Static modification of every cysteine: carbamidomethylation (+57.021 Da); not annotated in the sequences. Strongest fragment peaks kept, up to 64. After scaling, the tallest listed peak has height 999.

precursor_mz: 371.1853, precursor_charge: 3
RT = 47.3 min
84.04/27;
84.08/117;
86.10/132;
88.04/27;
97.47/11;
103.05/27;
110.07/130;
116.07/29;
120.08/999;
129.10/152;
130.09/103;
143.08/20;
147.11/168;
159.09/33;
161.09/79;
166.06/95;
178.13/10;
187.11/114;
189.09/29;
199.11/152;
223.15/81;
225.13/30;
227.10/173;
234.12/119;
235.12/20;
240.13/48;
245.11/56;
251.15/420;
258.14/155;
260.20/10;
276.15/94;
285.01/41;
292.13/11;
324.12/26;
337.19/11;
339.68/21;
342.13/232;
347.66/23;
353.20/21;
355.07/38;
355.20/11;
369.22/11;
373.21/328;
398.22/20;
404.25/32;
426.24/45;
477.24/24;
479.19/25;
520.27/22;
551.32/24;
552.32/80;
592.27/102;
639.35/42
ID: LHPEDFPEK
ID confidence: near certain
Formula: C51H74N12O16; Mass error: -0.5 ppm; Matched intensity: 79%; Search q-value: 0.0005; Source protein: NADH dehydrogenase [ubiquinone] 1 subunit C2 (Ndufc2, Q9CQ54); Species: Mus musculus; Neutral mass: 1110.534 Da
Ion assignments:
120.08  imm. F
251.15  b2
373.21  y3
342.13  internal PED
227.10  internal PE
147.11  y1
258.14  y2-H2O
199.11  internal PE-CO
129.10  y1-H2O
86.10  imm. L/I
110.07  imm. H
84.08  imm. K-NH3
187.11  y3²⁺
130.09  y1-NH3
592.27  b5
276.15  y2
223.15  a2
88.04  imm. D
84.04  imm. E-H2O
324.12  internal PED-H2O
479.19  internal HPED
477.24  b4
520.27  y4
355.20  y3-H2O

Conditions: The sample comes from Mus musculus. Experimental condition: genotype: wild type. Enzyme used for proteolysis: trypsin. The instrument in this experiment was Q Exactive Plus; ions were fragmented by HCD.